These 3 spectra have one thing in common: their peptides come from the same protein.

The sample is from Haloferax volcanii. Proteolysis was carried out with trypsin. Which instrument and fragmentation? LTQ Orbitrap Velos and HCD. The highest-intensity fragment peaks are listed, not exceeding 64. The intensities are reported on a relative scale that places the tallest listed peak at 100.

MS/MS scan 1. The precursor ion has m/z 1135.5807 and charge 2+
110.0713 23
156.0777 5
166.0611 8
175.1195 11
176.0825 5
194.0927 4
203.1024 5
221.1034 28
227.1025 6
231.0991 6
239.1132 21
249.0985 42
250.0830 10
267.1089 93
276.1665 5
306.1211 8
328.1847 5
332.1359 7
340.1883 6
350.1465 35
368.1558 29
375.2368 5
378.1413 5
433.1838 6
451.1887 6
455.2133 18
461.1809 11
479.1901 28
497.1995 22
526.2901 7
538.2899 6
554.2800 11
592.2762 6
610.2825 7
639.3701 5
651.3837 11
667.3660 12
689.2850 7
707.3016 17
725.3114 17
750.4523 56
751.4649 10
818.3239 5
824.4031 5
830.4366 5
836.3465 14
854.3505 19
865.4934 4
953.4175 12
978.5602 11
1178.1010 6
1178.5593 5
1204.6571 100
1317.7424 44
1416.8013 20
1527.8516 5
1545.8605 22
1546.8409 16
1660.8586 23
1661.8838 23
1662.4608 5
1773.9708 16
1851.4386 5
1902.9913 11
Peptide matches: {"EHTELDEVLPELDVLYVTR": "99%"}
Assignments:
ion	m/z
y1 +R	175.1195
y2 +T	276.1665
y3 +V	375.2368
y4 +Y	538.2899
y5 +L	651.3837
y6 +V	750.4523
y8 +LD	978.5602
y10 +PE	1204.6571
y11 +L	1317.7424
y12 +V	1416.8013
y13 +E	1545.8605
y14 +D	1660.8586
y15 +L	1773.9708
y16 +E	1902.9913
b2 +EH	267.1089
b3 +T	368.1558
b4 +E	497.1995
b5 +L	610.2825
b6 +D	725.3114
b7 +E	854.3505
b8 +V	953.4175
y13-H2O	1527.8516
b2-H2O	249.0985
b3-H2O	350.1465
b4-H2O	479.1901
b5-H2O	592.2762
b6-H2O	707.3016
b7-H2O	836.3465
a2	239.1132
int TE-CO	203.1024
int PE	227.1025
int TE	231.0991
int LDV	328.1847
int LPE	340.1883
int PELD	455.2133
int PELDV	554.2800
int PELDVL	667.3660
imm H	110.0713

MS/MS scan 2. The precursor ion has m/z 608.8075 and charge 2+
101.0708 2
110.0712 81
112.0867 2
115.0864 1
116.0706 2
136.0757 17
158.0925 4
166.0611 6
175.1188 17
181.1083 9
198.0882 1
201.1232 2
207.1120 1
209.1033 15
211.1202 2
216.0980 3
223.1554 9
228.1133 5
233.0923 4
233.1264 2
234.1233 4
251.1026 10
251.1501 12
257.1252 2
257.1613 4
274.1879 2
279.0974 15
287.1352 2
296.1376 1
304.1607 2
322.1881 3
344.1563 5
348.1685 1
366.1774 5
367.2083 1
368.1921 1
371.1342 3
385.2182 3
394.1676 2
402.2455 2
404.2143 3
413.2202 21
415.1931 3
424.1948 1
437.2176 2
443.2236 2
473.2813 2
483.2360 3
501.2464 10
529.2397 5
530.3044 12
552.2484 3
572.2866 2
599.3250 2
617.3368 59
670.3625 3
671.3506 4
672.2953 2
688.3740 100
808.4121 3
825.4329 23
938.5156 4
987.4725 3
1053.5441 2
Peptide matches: {"YDLHASGAQVR": "99%"}
Assignments:
ion	m/z
y1 +R	175.1188
y2 +V	274.1879
y3 +Q	402.2455
y4 +A	473.2813
y5 +G	530.3044
y6 +S	617.3368
y7 +A	688.3740
y8 +H	825.4329
y8++	413.2202
y9 +L	938.5156
y10 +D	1053.5441
b2 +YD	279.0974
b4 +LH	529.2397
b6++ +AS	344.1563
y1-NH3	158.0925
y2-NH3	257.1613
y3-NH3	385.2182
y6-H2O	599.3250
y7-H2O	670.3625
y7-NH3	671.3506
y8-NH3	808.4121
y8-H2O++	404.2143
a2	251.1026
a4	501.2464
int HA-CO	181.1083
int ASG-H2O	198.0882
int HA	209.1033
int ASG	216.0980
int LH-CO	223.1554
int LH	251.1501
int GAQ	257.1252
int ASGA	287.1352
int HAS	296.1376
int LHA	322.1881
int DLH	366.1774
int DLHA	437.2176
imm Q	101.0708
imm H	110.0712
imm R-NH3	112.0867
imm Y	136.0757

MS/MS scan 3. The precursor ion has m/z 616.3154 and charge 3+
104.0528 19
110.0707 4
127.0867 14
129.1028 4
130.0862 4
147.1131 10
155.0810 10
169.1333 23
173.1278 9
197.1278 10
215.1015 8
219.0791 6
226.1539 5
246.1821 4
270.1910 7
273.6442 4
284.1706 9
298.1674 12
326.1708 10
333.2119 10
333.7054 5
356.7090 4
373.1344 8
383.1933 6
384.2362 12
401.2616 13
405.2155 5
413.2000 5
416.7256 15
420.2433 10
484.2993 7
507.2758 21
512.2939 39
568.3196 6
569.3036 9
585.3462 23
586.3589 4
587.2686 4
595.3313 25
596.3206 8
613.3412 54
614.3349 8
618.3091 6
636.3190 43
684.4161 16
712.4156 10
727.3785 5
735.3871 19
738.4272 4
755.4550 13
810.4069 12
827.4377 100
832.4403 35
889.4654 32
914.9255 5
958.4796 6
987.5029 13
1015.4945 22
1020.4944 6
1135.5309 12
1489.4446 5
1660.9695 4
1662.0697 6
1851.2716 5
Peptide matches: {"RLGGQTVDMGPVESSSVK": "99%"}
Assignments:
ion	m/z
y1 +K	147.1131
y2 +V	246.1821
y3 +S	333.2119
y4 +S	420.2433
y5 +S	507.2758
y6 +E	636.3190
y7 +V	735.3871
y8 +P	832.4403
y8++	416.7256
y9 +G	889.4654
y10 +M	1020.4944
y11 +D	1135.5309
b2 +RL	270.1910
b4 +GG	384.2362
b5 +Q	512.2939
b6 +T	613.3412
b7 +V	712.4156
b7++	356.7090
b8 +D	827.4377
b9 +M	958.4796
b10 +G	1015.4945
y1-H2O	129.1028
y1-NH3	130.0862
y6-H2O	618.3091
b2-NH3++	127.0867
b6-H2O	595.3313
b6-NH3	596.3206
b6-H2O++	298.1674
b8-NH3	810.4069
b8-H2O++	405.2155
a5	484.2993
a6	585.3462
a7	684.4161
a10	987.5029
int GP	155.0810
int PV-CO	169.1333
int PV	197.1278
int VD	215.1015
int PVE	326.1708
int GPVE	383.1933
int PVES	413.2000
int PVESSS	587.2686
imm M	104.0528

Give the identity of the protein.
Aspartate carbamoyltransferase (pyrB, A0A558G866).

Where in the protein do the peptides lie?
RLGGQTVDMGPVESSSVK (64-81), YDLHASGAQVR (195-205), EHTELDEVLPELDVLYVTR (206-224).

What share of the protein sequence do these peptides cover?
A total of 48 of 304 residues (16%).